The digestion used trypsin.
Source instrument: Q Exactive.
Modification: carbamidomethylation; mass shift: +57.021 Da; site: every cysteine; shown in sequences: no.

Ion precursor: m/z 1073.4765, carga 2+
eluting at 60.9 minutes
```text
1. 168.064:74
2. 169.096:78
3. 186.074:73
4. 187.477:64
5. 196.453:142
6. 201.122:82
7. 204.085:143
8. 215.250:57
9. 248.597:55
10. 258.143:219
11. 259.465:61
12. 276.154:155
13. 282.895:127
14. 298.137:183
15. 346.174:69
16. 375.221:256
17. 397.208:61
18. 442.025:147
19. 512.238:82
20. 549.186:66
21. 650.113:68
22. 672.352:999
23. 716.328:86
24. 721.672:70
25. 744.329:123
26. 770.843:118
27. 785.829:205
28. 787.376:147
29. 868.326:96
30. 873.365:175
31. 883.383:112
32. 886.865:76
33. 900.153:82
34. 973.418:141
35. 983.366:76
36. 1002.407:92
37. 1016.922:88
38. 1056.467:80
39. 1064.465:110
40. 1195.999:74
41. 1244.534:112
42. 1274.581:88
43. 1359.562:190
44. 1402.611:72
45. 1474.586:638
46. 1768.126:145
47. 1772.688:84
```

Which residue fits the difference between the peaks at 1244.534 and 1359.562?
The distance between the peaks is 115.028, which fits the residue mass of aspartate (D), 115.027.

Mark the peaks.
276.154 y2 +EK | 375.221 y3 +V | 672.352 y6 +PAE | 787.376 y7 +D | 1402.611 y12 | 973.418 y16^2 | 1016.922 y17^2 +S | 201.122 b2 +IS | 744.329 b6 | 873.365 b7 +E | 1002.407 b8 +E | 1244.534 b10 +EL | 1359.562 b11 +D | 1474.586 b12 +D | 258.143 y2-18 | 346.174 b3-18 | 716.328 a6 | 1064.465 precursor-18^2 | 169.096 PA internal | 298.137 PAE internal | 397.208 PAEV internal

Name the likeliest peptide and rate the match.
ISYQDHEEELDDPAEVEK
P(correct): 0.99
Runners-up: none

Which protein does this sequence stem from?
Interferon-induced GTP-binding protein Mx (MX1, A0A671ULV6), residues 151 to 168 (other genes whose proteins hold it: 3).

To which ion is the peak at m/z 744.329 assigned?
The m/z 744.329 peak is b6, meaning the first 6 residues (ISYQDH), charge 1+.

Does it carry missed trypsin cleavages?
No, none.